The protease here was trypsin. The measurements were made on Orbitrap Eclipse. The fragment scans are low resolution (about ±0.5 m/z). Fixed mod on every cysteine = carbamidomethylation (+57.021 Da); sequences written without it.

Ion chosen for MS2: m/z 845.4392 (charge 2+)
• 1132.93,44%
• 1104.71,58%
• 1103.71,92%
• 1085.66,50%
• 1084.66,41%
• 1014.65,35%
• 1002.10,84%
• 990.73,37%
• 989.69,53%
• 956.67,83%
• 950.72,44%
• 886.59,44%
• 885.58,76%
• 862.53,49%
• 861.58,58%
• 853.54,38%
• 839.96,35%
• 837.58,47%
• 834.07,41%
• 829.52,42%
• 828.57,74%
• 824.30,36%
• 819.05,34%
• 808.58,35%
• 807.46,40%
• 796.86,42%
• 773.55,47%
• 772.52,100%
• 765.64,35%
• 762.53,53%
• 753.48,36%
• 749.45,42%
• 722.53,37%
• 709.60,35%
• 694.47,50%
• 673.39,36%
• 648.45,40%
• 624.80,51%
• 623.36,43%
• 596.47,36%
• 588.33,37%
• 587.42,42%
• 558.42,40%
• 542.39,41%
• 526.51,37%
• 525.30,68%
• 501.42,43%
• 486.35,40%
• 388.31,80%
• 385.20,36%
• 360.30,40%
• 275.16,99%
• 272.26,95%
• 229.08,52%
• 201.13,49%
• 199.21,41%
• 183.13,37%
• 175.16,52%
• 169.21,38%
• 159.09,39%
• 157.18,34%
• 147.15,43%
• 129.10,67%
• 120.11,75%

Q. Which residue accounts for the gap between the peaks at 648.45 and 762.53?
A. A difference of 114.08 is observed; it matches asparagine (N), residue mass 114.04.

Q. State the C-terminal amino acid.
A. Lysine (K)

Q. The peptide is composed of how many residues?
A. It has 15 residues.

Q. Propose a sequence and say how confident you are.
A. ATNNWNQVNFILGAK
Confidence: high
Other possibilities: none

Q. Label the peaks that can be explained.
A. y1 = 147.15; y3 = 275.16; y4 = 388.31; y5 = 501.42; y6 = 648.45; y7 = 762.53; y8 = 861.58; y9 = 989.69; y10 = 1103.71; b5 = 587.42; immonium F = 120.11; immonium W = 159.09; y9+i = 990.73; y10+i = 1104.71